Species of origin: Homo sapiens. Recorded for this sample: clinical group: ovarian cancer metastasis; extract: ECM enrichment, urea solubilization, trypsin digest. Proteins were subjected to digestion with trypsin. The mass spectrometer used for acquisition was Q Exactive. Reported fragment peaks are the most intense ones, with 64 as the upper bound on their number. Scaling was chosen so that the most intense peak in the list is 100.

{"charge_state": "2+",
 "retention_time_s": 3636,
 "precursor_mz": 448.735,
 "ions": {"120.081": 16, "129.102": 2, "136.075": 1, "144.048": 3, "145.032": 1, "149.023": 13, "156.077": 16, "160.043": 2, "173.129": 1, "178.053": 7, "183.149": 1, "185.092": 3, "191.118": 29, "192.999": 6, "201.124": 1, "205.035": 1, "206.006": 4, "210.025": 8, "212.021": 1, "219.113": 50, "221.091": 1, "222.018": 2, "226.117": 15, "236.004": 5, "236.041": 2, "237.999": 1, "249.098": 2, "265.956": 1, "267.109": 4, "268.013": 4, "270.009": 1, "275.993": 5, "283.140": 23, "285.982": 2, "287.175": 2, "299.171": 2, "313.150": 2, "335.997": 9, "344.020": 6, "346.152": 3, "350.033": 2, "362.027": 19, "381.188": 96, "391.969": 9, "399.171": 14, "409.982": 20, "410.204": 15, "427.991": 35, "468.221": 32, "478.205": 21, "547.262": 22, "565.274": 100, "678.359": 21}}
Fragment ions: 156.077 [y1] | 381.188 [y3] | 468.221 [y4] | 565.274 [y5] | 283.140 [y5 2+] | 678.359 [y6] | 219.113 [b2] | 267.109 [y2-NH3] | 547.262 [y5-H2O] | 191.118 [a2] | 185.092 [internal-PS] | 226.117 [internal-PQ] | 313.150 [internal-SPQ] | 410.204 [internal-PSPQ] | 120.081 [imm. F]
Assignment: FALPSPQH (confident, 99%)
Mods: none
Elemental formula: C42H61N11O11
Calculated mass: 895.4552 Da
Explained intensity: 67%
Source protein: NADH-cytochrome b5 reductase 3 (CYB5R3, P00387)
Measured neutral mass: 895.455 Da
Specificity: one end was not made by the enzyme